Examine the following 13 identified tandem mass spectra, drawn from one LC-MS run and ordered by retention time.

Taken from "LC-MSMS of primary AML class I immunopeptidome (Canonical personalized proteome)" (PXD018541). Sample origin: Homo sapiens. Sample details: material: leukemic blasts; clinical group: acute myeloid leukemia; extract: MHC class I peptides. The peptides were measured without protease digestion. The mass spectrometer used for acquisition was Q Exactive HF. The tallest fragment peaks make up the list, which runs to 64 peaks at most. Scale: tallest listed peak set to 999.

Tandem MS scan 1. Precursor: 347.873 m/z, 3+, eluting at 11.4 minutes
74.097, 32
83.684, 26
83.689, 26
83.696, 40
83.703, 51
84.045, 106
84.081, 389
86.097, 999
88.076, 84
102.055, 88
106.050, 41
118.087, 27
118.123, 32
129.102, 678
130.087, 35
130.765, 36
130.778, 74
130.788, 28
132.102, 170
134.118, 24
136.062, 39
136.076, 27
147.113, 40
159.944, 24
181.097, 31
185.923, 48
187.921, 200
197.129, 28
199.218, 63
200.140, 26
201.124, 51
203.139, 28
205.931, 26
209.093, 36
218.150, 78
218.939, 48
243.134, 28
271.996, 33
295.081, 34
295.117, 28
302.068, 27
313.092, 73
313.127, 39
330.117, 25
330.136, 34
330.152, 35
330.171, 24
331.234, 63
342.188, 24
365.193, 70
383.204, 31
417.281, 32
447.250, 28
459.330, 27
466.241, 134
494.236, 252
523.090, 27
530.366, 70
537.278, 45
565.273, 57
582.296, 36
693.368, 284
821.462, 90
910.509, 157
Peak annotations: imm. E-H2O = 84.045 | imm. K-NH3 = 84.081 | imm. L/I = 86.097 | a1+ = 102.055 | y1+ = 132.102 | AK internal = 200.140 | y2+ = 203.139 | b2-H2O+ = 209.093 | y3+ = 331.234 | b3-H2O+ = 365.193 | b3+ = 383.204 | b8-NH3++ = 447.250 | y4+ = 459.330 | b4-H2O+ = 494.236 | y5+ = 530.366 | b5-H2O+ = 565.273 | b6-H2O+ = 693.368 | b7-H2O+ = 821.462 | b8+ = 910.509
Rank 1: EPREAKKAL
ID confidence: near certain, 99%

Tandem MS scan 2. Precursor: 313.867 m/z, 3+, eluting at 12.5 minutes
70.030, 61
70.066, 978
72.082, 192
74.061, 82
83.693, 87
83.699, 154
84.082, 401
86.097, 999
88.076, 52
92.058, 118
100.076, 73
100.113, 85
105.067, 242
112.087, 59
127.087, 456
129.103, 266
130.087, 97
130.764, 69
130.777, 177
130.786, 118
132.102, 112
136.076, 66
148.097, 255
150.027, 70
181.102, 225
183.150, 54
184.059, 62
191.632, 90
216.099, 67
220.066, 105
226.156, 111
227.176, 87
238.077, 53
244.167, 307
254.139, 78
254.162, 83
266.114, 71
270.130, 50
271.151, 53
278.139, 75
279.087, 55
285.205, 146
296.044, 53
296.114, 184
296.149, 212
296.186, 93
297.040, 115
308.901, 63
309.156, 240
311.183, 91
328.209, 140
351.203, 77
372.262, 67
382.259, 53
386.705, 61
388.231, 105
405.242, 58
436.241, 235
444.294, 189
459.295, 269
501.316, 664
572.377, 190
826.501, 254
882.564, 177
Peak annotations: imm. P = 70.066 | imm. V = 72.082 | imm. K-NH3 = 84.082 | imm. L/I = 86.097 | imm. R-NH3 = 112.087 | a2+ = 127.087 | y1+ = 132.102 | GGR internal = 271.151 | b3+ = 311.183 | PRK internal = 382.259 | y4+ = 444.294 | y5+ = 501.316 | y8+ = 882.564
Rank 1: GPRKGGRVI
ID confidence: near certain, 98%

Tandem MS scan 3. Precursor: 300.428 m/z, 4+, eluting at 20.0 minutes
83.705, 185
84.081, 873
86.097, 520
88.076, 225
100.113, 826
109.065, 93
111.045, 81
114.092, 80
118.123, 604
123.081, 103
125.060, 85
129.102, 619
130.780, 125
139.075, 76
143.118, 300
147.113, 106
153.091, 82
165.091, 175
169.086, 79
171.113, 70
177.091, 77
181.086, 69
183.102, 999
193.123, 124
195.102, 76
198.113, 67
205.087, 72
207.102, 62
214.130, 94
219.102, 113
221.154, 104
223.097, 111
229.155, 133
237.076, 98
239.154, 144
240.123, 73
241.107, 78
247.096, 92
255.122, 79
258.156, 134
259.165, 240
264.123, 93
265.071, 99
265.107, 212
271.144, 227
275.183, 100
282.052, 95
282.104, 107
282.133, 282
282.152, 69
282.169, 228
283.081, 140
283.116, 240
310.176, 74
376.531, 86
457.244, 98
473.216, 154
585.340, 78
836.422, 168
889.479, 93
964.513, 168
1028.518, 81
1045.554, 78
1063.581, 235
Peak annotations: imm. K-NH3 = 84.081 | imm. L/I = 86.097 | y1-H2O+ = 129.102 | y1+ = 147.113 | b2+ = 258.156 | y2+ = 310.176 | y3+ = 457.244 | y4+ = 585.340
Rank 1: RTIDKKFYK
ID confidence: very likely, 90%

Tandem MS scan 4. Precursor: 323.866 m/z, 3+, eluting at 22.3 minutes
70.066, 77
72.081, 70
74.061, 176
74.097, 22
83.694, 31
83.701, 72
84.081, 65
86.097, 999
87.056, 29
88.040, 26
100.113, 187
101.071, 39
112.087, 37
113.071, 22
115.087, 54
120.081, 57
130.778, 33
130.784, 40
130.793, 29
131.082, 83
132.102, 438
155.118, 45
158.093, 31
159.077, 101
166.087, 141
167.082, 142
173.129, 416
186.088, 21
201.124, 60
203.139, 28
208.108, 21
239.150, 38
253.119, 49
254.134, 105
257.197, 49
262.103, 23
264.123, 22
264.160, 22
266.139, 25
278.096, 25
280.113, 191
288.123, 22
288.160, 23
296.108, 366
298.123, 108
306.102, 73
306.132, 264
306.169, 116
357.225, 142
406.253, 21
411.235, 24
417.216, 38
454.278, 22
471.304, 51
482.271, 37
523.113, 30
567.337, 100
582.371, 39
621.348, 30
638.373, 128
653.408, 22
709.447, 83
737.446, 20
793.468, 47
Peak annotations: imm. P = 70.066 | imm. V = 72.081 | a1+ = 74.061 | imm. K-NH3 = 84.081 | imm. L/I = 86.097 | imm. N = 87.056 | imm. R-NH3 = 112.087 | y1+ = 132.102 | NA-CO internal = 158.093 | a2+ = 173.129 | NA internal = 186.088 | b2+ = 201.124 | y2+ = 203.139 | b3+ = 357.225 | b8-NH3++ = 411.235 | b4+ = 454.278 | PKNAA internal = 482.271 | b5+ = 582.371
Rank 1: TVRPKNAAL
ID confidence: near certain, 99%

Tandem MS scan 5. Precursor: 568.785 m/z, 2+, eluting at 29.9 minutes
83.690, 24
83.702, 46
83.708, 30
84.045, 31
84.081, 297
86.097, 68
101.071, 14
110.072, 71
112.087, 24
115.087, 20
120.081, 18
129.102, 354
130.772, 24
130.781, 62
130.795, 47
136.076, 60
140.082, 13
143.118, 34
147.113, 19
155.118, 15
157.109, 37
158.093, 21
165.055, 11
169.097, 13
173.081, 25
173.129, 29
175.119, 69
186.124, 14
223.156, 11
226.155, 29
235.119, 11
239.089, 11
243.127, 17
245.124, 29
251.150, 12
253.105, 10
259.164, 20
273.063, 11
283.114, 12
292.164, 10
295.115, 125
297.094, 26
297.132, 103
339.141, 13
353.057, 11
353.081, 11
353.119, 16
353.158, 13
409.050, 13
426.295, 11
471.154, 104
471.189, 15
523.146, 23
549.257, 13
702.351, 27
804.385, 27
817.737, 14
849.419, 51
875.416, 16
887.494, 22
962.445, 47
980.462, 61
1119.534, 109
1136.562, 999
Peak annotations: imm. R-NH3 = 112.087 | imm. F = 120.081 | y1-H2O+ = 157.109 | y1-NH3+ = 158.093 | y1+ = 175.119 | y2-NH3+ = 245.124 | b5+ = 549.257 | y8+ = 702.351 | b8+ = 804.385 | y9+ = 849.419 | b9+ = 875.416 | b10+ = 962.445 | y10+ = 980.462 | p+ = 1136.562
Rank 1: RMFGGPGTASR
ID confidence: very likely, 90%

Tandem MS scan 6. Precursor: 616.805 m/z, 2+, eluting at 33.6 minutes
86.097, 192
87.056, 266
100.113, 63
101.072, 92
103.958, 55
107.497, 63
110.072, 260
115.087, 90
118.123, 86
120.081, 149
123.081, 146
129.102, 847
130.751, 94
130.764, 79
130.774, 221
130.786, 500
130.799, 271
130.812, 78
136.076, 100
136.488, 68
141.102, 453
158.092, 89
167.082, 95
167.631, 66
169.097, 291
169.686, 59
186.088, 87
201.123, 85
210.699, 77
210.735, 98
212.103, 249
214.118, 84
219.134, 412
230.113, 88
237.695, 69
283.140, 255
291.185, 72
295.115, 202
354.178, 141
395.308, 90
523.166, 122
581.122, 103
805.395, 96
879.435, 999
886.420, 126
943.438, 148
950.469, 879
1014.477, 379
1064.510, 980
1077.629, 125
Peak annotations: imm. N = 87.056 | imm. Q = 101.072 | a2+ = 141.102 | NA-CO internal = 158.092 | b2+ = 169.097 | NA internal = 186.088 | y2-H2O+ = 201.123 | PN internal = 212.103 | y2+ = 219.134 | TQ internal = 230.113 | b3+ = 283.140 | b4+ = 354.178 | y7-NH3+ = 805.395 | y8+ = 879.435 | b9+ = 886.420 | y9+ = 950.469 | b10+ = 1014.477 | y10+ = 1064.510
Rank 1: APNAGSRMTQTV
ID confidence: very likely, 90%

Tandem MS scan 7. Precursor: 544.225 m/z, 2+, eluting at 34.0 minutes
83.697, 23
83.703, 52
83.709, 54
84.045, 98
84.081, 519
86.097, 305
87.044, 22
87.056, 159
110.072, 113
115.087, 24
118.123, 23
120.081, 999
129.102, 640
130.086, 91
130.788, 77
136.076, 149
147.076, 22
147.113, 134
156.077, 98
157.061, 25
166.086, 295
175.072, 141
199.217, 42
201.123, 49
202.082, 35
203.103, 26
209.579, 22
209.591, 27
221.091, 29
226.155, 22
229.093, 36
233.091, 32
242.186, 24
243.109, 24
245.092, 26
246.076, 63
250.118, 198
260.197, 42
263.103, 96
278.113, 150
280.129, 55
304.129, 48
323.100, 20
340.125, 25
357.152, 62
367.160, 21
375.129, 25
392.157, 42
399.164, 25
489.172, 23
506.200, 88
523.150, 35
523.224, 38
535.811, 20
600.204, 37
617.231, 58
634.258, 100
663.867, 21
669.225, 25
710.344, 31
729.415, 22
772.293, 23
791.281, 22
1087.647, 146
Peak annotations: imm. Q-NH3 = 84.045 | a1+ = 87.056 | imm. F = 120.081 | imm. Y = 136.076 | SS-CO internal = 147.076 | SS-H2O internal = 157.061 | y1+ = 166.086 | SS internal = 175.072 | SN internal = 202.082 | NN internal = 229.093 | NQ internal = 243.109 | a2+ = 250.118 | y2-NH3+ = 263.103 | b2+ = 278.113 | y2+ = 280.129 | NNQ internal = 357.152 | y3+ = 367.160 | b3-NH3+ = 375.129 | b3+ = 392.157 | b4-NH3+ = 489.172 | b4+ = 506.200 | b5-NH3+ = 617.231 | b5+ = 634.258
Rank 1: NYNNQSSNF
ID confidence: near certain, 99%

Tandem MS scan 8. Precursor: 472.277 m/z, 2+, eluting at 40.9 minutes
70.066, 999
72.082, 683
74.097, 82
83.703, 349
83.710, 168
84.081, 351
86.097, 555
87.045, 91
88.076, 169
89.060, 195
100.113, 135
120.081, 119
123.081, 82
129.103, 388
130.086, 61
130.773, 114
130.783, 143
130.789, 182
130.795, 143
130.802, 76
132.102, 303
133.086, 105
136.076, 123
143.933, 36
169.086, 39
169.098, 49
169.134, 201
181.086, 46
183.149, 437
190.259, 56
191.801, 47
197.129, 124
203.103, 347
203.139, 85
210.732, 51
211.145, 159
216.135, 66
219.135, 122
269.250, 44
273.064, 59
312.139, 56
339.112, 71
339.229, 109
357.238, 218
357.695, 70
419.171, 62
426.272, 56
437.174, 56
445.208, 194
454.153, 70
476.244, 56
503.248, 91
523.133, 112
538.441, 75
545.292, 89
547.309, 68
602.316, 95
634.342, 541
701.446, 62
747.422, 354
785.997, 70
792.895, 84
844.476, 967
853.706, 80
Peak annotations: imm. P = 70.066 | imm. V = 72.082 | imm. K-NH3 = 84.081 | imm. L/I = 86.097 | y1+ = 132.102 | a2+ = 169.134 | PI-CO internal = 183.149 | b2+ = 197.129 | y2+ = 203.139 | PI internal = 211.145 | SK internal = 216.135 | PISK internal = 426.272 | y5+ = 547.309 | y6+ = 634.342 | y7+ = 747.422 | y8+ = 844.476
Rank 1: VPISKSEAL
ID confidence: near certain, 99%

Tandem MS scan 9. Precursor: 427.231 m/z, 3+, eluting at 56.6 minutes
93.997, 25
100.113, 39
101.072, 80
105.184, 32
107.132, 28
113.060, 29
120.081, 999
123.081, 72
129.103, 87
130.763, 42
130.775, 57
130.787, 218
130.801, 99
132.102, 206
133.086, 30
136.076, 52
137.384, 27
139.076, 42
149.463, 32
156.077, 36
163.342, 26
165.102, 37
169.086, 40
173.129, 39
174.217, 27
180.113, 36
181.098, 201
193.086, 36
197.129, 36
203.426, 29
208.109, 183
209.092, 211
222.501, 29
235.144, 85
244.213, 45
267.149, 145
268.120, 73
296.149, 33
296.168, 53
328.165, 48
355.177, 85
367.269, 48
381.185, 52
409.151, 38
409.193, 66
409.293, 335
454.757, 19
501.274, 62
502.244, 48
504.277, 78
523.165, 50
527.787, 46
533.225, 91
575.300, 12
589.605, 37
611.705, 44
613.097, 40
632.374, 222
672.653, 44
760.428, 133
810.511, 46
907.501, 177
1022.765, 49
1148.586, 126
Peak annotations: a1+ = 101.072 | imm. F = 120.081 | y1+ = 132.102 | b2-H2O+ = 208.109 | b2-NH3+ = 209.092 | b3-H2O+ = 355.177 | b8-H2O++ = 501.274 | b4-H2O+ = 502.244 | y4+ = 504.277 | y8++ = 527.787 | y5+ = 632.374 | y6+ = 760.428 | y7+ = 907.501 | b9+ = 1148.586
Rank 1: QPFFQKRSEL
ID confidence: near certain, 99%

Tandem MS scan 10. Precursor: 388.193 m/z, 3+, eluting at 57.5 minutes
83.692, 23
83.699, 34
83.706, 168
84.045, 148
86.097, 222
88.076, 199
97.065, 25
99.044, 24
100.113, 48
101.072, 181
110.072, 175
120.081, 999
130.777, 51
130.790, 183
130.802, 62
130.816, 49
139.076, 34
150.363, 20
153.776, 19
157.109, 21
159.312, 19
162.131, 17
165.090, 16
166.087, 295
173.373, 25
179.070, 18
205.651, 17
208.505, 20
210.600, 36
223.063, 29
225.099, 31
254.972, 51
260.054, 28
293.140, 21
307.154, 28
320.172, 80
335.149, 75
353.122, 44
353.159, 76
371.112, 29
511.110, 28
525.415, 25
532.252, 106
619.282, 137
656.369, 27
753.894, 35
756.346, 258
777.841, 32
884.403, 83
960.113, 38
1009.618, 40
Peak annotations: imm. Q-NH3 = 84.045 | imm. L/I = 86.097 | imm. Q = 101.072 | imm. H = 110.072 | imm. F = 120.081 | y1+ = 166.087 | SH internal = 225.099 | b2+ = 320.172 | SHQ-H2O internal = 335.149 | SHQ internal = 353.159 | b4+ = 532.252 | b5+ = 619.282 | b6+ = 756.346 | b7+ = 884.403
Rank 1: RYPDSHQLF
ID confidence: near certain, 99%

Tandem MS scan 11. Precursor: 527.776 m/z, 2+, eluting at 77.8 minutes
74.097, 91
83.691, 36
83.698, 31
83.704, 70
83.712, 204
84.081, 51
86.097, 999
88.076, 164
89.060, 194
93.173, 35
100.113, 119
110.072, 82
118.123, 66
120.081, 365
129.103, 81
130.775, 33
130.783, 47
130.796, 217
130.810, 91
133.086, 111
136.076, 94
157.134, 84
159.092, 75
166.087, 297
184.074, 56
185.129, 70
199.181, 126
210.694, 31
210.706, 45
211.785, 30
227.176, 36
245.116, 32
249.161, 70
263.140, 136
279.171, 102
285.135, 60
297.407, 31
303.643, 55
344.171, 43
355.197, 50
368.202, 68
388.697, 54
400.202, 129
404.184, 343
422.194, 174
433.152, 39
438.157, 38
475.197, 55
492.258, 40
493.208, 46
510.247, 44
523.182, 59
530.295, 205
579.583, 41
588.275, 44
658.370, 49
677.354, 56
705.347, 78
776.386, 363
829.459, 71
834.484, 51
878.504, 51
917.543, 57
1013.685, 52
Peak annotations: imm. L/I = 86.097 | imm. H = 110.072 | imm. F = 120.081 | AL-CO internal = 157.134 | y1+ = 166.087 | AL internal = 185.129 | y2+ = 279.171 | b2+ = 285.135 | b5++ = 303.643 | b6-H2O++ = 344.171 | PSVA internal = 355.197 | b7++ = 388.697 | b3-H2O+ = 404.184 | b3+ = 422.194 | b5-H2O+ = 588.275 | a6+ = 677.354 | b6+ = 705.347 | b7+ = 776.386
Rank 1: HFHPSVALF
ID confidence: near certain, 99%

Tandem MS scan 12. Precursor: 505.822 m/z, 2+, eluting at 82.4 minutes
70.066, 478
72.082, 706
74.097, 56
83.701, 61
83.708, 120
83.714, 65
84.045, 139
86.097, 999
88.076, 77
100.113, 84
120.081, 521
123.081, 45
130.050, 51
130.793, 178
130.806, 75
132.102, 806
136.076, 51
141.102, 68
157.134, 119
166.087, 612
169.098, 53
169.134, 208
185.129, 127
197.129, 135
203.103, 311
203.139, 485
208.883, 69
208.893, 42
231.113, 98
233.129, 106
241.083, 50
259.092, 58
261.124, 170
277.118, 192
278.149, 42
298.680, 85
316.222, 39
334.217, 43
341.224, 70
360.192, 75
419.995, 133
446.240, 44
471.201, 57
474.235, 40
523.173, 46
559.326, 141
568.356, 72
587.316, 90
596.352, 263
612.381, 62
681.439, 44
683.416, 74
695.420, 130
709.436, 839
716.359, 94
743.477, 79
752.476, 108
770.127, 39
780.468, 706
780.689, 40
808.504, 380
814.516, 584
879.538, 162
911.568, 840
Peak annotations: imm. P = 70.066 | imm. V = 72.082 | imm. L/I = 86.097 | y1+ = 132.102 | PA-CO internal = 141.102 | PA internal = 169.098 | a2+ = 169.134 | y2-H2O+ = 185.129 | b2+ = 197.129 | y2+ = 203.139 | y3+ = 316.222 | PAARSI internal = 596.352 | b7+ = 695.420 | y7+ = 743.477 | b8+ = 808.504 | y8+ = 814.516 | b9+ = 879.538 | y9+ = 911.568
Rank 1: VPAARSILAL
ID confidence: near certain, 99%

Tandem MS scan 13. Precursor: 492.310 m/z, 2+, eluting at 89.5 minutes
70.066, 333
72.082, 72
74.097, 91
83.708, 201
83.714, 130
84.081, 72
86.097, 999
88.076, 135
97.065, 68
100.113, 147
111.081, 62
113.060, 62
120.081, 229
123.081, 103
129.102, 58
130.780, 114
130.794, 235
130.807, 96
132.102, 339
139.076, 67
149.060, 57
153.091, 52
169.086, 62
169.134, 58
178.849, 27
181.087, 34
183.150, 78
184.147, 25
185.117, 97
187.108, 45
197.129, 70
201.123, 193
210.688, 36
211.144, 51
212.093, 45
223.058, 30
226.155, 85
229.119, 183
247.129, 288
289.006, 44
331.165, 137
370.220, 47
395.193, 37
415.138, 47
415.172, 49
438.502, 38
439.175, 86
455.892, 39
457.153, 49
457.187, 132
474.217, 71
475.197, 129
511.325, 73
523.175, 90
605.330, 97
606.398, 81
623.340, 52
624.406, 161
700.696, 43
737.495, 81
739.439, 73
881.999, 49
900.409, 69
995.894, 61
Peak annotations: imm. P = 70.066 | imm. K-NH3 = 84.081 | imm. L/I = 86.097 | y1+ = 132.102 | a2+ = 183.150 | b4-NH3++ = 197.129 | b2+ = 211.144 | y2-H2O+ = 229.119 | y2+ = 247.129 | b5+ = 511.325 | b6-H2O+ = 606.398 | b6+ = 624.406 | b7+ = 737.495
Rank 1: LPKATILDL
ID confidence: very likely, 95%